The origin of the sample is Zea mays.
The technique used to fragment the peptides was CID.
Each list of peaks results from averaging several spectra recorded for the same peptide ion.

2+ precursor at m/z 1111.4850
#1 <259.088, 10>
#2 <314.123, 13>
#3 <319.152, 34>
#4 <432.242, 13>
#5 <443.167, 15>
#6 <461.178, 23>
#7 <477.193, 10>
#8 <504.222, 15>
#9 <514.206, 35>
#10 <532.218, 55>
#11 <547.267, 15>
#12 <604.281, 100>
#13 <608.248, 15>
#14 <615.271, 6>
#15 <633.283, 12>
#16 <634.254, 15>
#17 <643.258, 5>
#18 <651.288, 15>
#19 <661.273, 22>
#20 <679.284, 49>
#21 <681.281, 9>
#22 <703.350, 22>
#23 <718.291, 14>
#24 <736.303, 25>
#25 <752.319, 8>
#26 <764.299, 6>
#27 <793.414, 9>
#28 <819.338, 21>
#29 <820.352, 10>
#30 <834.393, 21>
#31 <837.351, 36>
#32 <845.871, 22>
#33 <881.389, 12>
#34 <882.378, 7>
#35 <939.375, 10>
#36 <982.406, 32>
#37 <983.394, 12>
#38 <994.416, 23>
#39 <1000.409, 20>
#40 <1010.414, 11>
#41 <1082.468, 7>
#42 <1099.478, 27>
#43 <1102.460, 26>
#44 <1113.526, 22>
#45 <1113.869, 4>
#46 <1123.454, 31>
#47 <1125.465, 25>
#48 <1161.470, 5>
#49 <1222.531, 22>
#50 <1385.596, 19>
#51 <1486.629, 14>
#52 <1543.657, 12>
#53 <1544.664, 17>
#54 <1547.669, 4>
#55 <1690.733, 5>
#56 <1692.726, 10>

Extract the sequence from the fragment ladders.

The precursor at m/z 1111.4850, charge 2+, has a neutral mass of 2220.955 Da.

With water plus a proton (19.018) as the starting point, the y ladder from the C-terminus reads:
y(n) 319.152: +300.134 = tentatively H + Y, or N + W, order unknown
y(n) 432.242: +113.090 = L/I
y(n) 547.267: +115.025 = D
y(n) 604.281: +57.014 = G
y(n) 703.350: +99.069 = V
y(n) 834.393: +131.043 = M
y(n) 994.416: +160.023 = tentatively C + G, order unknown
y(n) 1123.454: +129.038 = E
y(n) 1222.531: +99.077 = V
y(n) 1385.596: +163.065 = Y
y(n) 1486.629: +101.033 = T
y(n) 1543.657: +57.028 = G
y(n) 1690.733: +147.076 = F
Difference between MH+ and the last y ion: 531.23 = residues left unassigned

Start at 1.007 (a proton) and follow the b series from the N-terminus:
b(n) 461.178: +460.171 = residues left unassigned
b(n) 532.218: +71.040 = A
b(n) 679.284: +147.066 = F
b(n) 736.303: +57.019 = G
b(n) 837.351: +101.048 = T
b(n) 1000.409: +163.058 = Y
b(n) 1099.478: +99.069 = V

Partial sequence: [gap 460.171]AFGTYVE[gap 160.023]MVGDL[gap 300.134]. L is written for L/I.

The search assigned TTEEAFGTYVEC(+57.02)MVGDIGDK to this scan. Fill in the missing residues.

460.171 Da is TTEE, whose residues add up to 460.181.
160.023 Da is C(+57.02), whose residues add up to 160.031.
300.134 Da is GDK, whose residues add up to 300.143.
Peptide mass: 2220.956 Da (calculated).

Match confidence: almost certain, 99%
Assignments: {"internal-EE": 259.088, "b(3)-H2O": 314.123, "y(3)": 319.152, "y(4)": 432.242, "b(4)-H2O": 443.167, "b(4)": 461.178, "internal-EEAF": 477.193, "a(5)": 504.222, "b(5)-H2O": 514.206, "b(5)": 532.218, "y(5)": 547.267, "y(6)": 604.281, "a(6)": 651.288, "b(6)-H2O": 661.273, "b(6)": 679.284, "y(7)": 703.350, "b(7)-H2O": 718.291, "b(7)": 736.303, "b(8)-H2O": 819.338, "b(8)-H2O isotope": 820.352, "y(8)": 834.393, "b(8)": 837.351, "y(15)²⁺": 845.871, "y(16)²⁺": 881.389, "b(9)-H2O": 982.406, "b(9)-H2O isotope": 983.394, "y(9)": 994.416, "b(9)": 1000.409, "y(18)²⁺": 1010.414, "b(10)": 1099.478, "parent-H2O²⁺": 1102.460, "y(10)": 1123.454, "y(11)": 1222.531, "y(12)": 1385.596, "y(13)": 1486.629, "y(14)": 1543.657, "y(14) isotope": 1544.664, "y(15)": 1690.733}